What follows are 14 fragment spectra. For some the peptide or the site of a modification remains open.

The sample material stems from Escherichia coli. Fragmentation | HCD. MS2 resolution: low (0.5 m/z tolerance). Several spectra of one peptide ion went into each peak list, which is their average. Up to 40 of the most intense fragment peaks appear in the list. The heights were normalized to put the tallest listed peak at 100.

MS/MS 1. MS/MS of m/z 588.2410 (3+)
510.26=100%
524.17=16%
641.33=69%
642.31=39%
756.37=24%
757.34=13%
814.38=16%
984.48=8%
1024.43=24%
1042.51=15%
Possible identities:
1) GNGENSYGGNGDMTYAR - 90%
Fragment ions: 510.26 -> y4, 641.33 -> y5, 1024.43 -> y10-NH3, 756.37 -> y6, 757.34 -> y6 13C, 984.48 -> y9

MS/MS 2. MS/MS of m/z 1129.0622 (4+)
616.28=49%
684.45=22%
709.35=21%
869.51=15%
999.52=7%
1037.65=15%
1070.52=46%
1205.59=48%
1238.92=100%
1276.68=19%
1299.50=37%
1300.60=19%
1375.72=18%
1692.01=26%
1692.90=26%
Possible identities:
1) Q[Gln->pyro-Glu]SNGLHGDYDVESGLQQLLDGSGLQVKPLGNNSWTLEPAPAPK - 60%
Fragment ions: 1238.92 -> y24(2+), 1070.52 -> b10, 1692.90 -> y16 13C, 1692.01 -> y16, 684.45 -> b13-H2O(2+), 709.35 -> y7, 1037.65 -> y30-H2O(3+)

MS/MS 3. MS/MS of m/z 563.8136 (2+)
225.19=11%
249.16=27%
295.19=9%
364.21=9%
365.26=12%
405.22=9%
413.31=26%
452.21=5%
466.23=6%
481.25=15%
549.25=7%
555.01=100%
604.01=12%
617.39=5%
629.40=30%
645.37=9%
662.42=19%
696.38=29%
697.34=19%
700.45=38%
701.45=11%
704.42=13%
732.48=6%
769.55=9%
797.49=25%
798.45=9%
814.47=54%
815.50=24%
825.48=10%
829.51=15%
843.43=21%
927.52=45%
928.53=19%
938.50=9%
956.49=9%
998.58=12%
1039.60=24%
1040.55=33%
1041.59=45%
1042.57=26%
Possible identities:
1) QALNATDFL[Label:13C(6)]K - 99%
Fragment ions: 555.01 -> parent-H2O(2+), 814.47 -> y7, 927.52 -> y8, 700.45 -> y6, 629.40 -> y5, 696.38 -> b7-H2O, 249.16 -> y2-NH3, 413.31 -> y3, 815.50 -> y7 13C, 843.43 -> b8-H2O, 928.53 -> y8 13C, 481.25 -> b5-NH3, 998.58 -> y9, 701.45 -> y6 13C, 295.19 -> b3-H2O

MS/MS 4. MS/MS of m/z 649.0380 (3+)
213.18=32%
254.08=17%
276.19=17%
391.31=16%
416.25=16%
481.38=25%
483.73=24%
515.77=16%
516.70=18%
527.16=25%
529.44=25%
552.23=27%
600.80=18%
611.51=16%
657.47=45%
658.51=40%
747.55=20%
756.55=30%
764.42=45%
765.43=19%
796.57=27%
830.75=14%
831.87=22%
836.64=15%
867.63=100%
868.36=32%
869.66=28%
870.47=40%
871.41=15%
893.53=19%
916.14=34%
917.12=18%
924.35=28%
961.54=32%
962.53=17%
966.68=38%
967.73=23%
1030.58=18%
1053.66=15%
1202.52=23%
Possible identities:
1) MNKQPSSL[Label:13C(6)]SPLVQLAGIR - 90%
Fragment ions: 657.47 -> y6, 966.68 -> y9, 961.54 -> b9-H2O, 756.55 -> y7, 869.66 -> y8, 481.38 -> b9-H2O(2+), 529.44 -> y5, 483.73 -> y9(2+), 967.73 -> y9 13C, 962.53 -> b9-H2O 13C, 416.25 -> y4, 1053.66 -> y10

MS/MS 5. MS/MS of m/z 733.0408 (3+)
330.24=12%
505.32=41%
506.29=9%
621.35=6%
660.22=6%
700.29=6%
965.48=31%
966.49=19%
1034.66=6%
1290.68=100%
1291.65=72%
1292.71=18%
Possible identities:
1) ISDL[Label:13C(6)]TDQKPEVTFPDTQTR - 60%
Fragment ions: 1290.68 -> y11, 1291.65 -> y11 13C, 505.32 -> y4, 965.48 -> y8, 966.49 -> y8 13C, 506.29 -> y4 13C, 700.29 -> y6-NH3

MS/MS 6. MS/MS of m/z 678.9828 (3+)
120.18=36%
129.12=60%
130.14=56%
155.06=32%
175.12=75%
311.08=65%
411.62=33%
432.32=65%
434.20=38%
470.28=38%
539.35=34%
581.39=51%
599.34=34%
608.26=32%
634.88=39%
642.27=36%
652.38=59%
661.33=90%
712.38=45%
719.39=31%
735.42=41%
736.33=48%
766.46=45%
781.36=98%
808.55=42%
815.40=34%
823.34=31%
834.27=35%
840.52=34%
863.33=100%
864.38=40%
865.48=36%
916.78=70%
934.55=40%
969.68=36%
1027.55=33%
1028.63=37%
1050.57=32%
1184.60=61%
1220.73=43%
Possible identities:
1) LHGMNVEFGNAEQGGFEAK - 90%
Fragment ions: 781.36 -> b7, 129.12 -> y1-H2O, 652.38 -> b6, 736.33 -> y7, 120.18 -> Imm-F, 608.26 -> y6, 1050.57 -> y10

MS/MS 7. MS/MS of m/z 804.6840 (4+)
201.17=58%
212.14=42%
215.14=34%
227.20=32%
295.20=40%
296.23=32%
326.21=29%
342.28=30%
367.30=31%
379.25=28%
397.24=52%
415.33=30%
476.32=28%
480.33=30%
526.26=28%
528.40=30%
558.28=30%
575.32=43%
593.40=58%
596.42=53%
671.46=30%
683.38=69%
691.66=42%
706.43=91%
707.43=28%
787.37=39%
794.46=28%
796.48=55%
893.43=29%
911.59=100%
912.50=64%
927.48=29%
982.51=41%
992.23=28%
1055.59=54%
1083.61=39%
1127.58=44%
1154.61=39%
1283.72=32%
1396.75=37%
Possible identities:
1) EALTFDDVLLVPAHSTVLPNTADLSTQL[Label:13C(6)]TK - 90%
Fragment ions: 911.59 -> y8, 683.38 -> y6, 912.50 -> y8 13C, 201.17 -> b2, 796.48 -> y7, 596.42 -> y5, 397.24 -> b4-H2O, 982.51 -> y9, 1083.61 -> y10, 367.30 -> y3, 415.33 -> b4, 342.28 -> y6(2+), 893.43 -> y8-H2O

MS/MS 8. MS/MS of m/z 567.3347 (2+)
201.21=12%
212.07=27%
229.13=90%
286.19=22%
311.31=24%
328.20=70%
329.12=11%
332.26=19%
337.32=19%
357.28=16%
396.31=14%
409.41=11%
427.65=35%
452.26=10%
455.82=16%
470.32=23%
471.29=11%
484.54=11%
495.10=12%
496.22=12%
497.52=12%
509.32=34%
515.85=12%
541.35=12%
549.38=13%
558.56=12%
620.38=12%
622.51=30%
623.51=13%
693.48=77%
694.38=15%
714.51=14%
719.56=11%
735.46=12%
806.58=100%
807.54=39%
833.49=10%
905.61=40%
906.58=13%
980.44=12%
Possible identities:
1) NNVLALGDL[Label:13C(6)]AK - 99%
Fragment ions: 806.58 -> y8, 229.13 -> b2, 693.48 -> y7, 328.20 -> b3, 905.61 -> y9, 807.54 -> y8 13C, 509.32 -> y5, 622.51 -> y6, 212.07 -> b2-NH3, 337.32 -> y3, 694.38 -> y7 13C, 623.51 -> y6 13C, 906.58 -> y9 13C, 558.56 -> parent-H2O(2+), 201.21 -> a2 or y2-NH3, 452.26 -> y4

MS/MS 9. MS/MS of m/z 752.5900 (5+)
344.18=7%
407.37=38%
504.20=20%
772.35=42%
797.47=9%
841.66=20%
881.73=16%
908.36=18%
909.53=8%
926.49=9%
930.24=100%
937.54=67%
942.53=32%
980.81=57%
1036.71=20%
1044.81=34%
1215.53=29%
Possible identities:
1) QSKPASSQQPYQDLLQTPAHTTAQSKPQQAAPVAR - 90%
Fragment ions: 930.24 -> y18(2+), 937.54 -> y9, 980.81 -> y19(2+), 772.35 -> y22(3+), 1044.81 -> y20(2+), 942.53 -> b9, 1215.53 -> y23(2+), 881.73 -> y17(2+), 797.47 -> b8-NH3, 344.18 -> b3

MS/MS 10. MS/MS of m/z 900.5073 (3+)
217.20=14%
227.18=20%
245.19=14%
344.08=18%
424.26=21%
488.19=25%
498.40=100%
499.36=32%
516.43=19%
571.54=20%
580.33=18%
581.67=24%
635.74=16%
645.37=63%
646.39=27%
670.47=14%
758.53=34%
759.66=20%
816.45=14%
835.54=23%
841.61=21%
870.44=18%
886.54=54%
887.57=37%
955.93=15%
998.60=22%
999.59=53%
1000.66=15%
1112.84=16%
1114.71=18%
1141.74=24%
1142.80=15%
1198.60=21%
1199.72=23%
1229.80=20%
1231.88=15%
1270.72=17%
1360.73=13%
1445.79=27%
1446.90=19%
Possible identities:
1) L[Label:13C(6)]IVKPNAVNGELSEDDIQLFPLLR - 90%
Fragment ions: 498.40 -> y4, 645.37 -> y5, 886.54 -> y7, 999.59 -> y8, 887.57 -> y7 13C, 758.53 -> y6, 499.36 -> y4 13C, 1445.79 -> y12, 646.39 -> y5 13C, 1141.74 -> b11, 835.54 -> y14-H2O(2+), 841.61 -> b8, 759.66 -> y6 13C, 1229.80 -> y10, 571.54 -> b11(2+), 1446.90 -> y12 13C, 1114.71 -> y9, 1142.80 -> b11 13C, 1000.66 -> y8 13C

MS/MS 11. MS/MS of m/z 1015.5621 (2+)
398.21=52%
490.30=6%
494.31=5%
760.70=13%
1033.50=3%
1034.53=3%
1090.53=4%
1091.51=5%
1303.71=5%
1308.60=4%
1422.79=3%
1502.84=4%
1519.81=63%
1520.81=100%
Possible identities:
1) AVNLLPSETVQDIYGIVAK - 60%
Fragment ions: 1519.81 -> y14, 398.21 -> b4, 760.70 -> y14(2+), 494.31 -> b5-NH3, 1502.84 -> y14-NH3, 1422.79 -> y13

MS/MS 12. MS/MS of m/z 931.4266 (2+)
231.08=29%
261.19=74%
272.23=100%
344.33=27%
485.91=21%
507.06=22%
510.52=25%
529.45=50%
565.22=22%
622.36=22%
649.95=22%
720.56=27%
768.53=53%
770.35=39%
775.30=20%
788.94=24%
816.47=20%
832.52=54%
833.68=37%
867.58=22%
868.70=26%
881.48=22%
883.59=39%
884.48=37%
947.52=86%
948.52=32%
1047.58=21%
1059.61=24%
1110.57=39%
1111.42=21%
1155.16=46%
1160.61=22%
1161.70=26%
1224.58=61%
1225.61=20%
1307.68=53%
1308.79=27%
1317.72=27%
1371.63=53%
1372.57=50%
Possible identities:
1) LM[Oxidation]TEFNYN[Deamidated]SVM[Oxidation]QVPR - 99%
Fragment ions: 272.23 -> y2, 947.52 -> y8, 261.19 -> b2, 1224.58 -> y10, 832.52 -> y7, 1371.63 -> y11, 1372.57 -> y11 13C, 1110.57 -> y9, 833.68 -> y7 13C, 948.52 -> y8 13C, 344.33 -> b3-H2O, 1111.42 -> y9 13C, 1225.61 -> y10 13C

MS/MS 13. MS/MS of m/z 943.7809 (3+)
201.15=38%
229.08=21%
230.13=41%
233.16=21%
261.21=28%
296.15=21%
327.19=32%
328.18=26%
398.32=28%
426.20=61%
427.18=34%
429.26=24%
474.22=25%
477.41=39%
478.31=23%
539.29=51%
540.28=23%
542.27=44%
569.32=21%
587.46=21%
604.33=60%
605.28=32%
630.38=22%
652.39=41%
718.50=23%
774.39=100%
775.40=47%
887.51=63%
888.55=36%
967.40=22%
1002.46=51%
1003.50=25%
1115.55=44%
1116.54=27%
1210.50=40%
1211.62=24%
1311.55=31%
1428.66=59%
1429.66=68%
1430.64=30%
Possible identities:
1) DNPVLIMGDMN[Deamidated]ISPTDLDIGIGEENR - 60%
2) DNPVLIMGDMNISPTDLDIGIGEEN[Deamidated]R - 30%
Fragment ions for the first candidate: 774.39 -> y7, 887.51 -> y8, 426.20 -> b4, 604.33 -> y5, 1428.66 -> y13, 1002.46 -> y9, 539.29 -> b5, 775.40 -> y7 13C, 1115.55 -> y10, 652.39 -> b6, 230.13 -> b2, 888.55 -> y8 13C, 327.19 -> b3, 398.32 -> a4, 1116.54 -> y10 13C, 1003.50 -> y9 13C, 540.28 -> b5 13C

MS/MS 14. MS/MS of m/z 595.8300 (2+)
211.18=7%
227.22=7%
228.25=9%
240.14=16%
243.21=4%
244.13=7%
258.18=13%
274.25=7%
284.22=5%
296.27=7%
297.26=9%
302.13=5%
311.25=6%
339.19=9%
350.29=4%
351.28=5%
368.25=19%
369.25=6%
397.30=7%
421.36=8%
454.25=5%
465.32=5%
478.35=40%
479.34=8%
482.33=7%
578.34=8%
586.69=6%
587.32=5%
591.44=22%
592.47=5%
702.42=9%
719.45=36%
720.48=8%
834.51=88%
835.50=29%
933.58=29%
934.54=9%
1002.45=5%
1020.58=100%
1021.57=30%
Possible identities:
1) GISVDQLGFVR - 99%
Fragment ions: 1020.58 -> y9, 834.51 -> y7, 478.35 -> y4, 719.45 -> y6, 1021.57 -> y9 13C, 835.50 -> y7 13C, 933.58 -> y8, 591.44 -> y5, 240.14 -> b3-H2O, 258.18 -> b3, 702.42 -> y6-NH3, 934.54 -> y8 13C, 339.19 -> b4-H2O, 479.34 -> y4 13C, 421.36 -> y3, 720.48 -> y6 13C, 274.25 -> y2, 296.27 -> y5(2+), 592.47 -> y5 13C, 454.25 -> b5-H2O